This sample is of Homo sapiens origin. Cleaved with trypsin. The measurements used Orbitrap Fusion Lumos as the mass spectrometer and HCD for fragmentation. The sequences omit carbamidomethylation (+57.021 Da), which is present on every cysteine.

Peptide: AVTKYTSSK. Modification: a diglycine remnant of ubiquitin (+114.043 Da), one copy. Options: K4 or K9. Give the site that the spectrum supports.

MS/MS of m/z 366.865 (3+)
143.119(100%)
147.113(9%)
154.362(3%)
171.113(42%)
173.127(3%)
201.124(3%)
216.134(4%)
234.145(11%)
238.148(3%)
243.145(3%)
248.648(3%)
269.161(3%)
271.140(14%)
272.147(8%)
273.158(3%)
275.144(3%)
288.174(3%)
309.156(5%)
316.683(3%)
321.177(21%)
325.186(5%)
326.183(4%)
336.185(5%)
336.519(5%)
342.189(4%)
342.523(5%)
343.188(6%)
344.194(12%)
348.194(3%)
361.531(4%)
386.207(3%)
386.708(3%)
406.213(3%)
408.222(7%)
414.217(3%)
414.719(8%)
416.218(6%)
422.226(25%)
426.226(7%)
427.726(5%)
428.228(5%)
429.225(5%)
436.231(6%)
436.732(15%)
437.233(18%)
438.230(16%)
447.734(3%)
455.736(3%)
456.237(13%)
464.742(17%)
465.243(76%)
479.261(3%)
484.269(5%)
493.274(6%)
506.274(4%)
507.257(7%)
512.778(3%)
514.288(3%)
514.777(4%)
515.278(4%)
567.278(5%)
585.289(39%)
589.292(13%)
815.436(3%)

For y3 at 321.177, y4 at 422.226 and y5 at 585.289, K4 gives a match and placement on K9 gives none. Position of the modification: K4. Written out: AVTK(gg)YTSSK.

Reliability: confident, 99%
Assigned peaks: {"143.12": "a2", "147.11": "y1", "171.11": "b2", "173.13": "internal VT-CO", "201.12": "internal VT", "216.13": "y2-H2O", "234.15": "y2", "248.65": "b4-H2O^2", "321.18": "y3", "326.18": "internal TK(gg)-H2O", "343.19": "y8^3", "344.19": "internal TK(gg)", "414.22": "y6^2", "422.23": "y4", "455.74": "y7-H2O^2", "464.74": "y7^2", "507.26": "internal TK(gg)Y", "567.28": "y5-H2O", "585.29": "y5"}